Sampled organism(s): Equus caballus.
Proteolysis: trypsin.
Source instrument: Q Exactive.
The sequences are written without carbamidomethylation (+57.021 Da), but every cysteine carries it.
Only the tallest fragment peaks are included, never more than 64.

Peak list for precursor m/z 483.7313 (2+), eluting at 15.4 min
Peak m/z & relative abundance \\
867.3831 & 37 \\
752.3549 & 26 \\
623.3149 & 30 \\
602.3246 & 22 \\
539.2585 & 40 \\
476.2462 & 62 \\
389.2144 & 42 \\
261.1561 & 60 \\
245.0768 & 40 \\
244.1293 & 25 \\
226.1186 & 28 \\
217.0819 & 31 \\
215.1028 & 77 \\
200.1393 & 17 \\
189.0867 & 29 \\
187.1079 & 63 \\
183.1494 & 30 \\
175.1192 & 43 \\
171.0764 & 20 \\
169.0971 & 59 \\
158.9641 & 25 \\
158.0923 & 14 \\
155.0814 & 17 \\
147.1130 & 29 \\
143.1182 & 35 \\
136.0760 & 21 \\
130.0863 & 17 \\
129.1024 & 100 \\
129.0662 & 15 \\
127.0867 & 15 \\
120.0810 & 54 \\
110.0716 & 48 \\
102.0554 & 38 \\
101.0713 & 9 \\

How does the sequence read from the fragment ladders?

Precursor (2+) at m/z 483.7313: neutral mass 965.448 Da.

Series: y; read from: C-terminus; start: water plus a proton (19.018):
y1 147.1130: +128.0952 = K
y2 261.1561: +114.0431 = N
y(n) 389.2144: +128.0583 = a gap, perhaps Q, or A + G
y(n) 476.2462: +87.0318 = S
y(n) 623.3149: +147.0687 = F
y(n) 752.3549: +129.0400 = E
y(n) 867.3831: +115.0282 = D
Gap from the last y ion to MH+: 99.07 = V

Sequence with mass gaps: VDEFS<128.0583>NK.

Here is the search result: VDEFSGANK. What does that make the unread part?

128.0583 Da is GA, whose residues add up to 128.059.
The peptide's calculated mass is 965.445 Da.

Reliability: near certain, 99%
Ions assigned: y1-H2O+ at 129.1024 | b2+ at 215.1028 | a2+ at 187.1079 | y5+ at 476.2462 | y2+ at 261.1561 | imm(F) at 120.0810 | y4+ at 389.2144 | internal DE at 245.0768 | imm(E) at 102.0554 | y8+ at 867.3831 | internal DE-CO at 217.0819 | y6+ at 623.3149 | y1+ at 147.1130 | y7+ at 752.3549 | y2-NH3+ at 244.1293 | y1-NH3+ at 130.0863 | internal GA at 129.0662 | internal GA-CO at 101.0713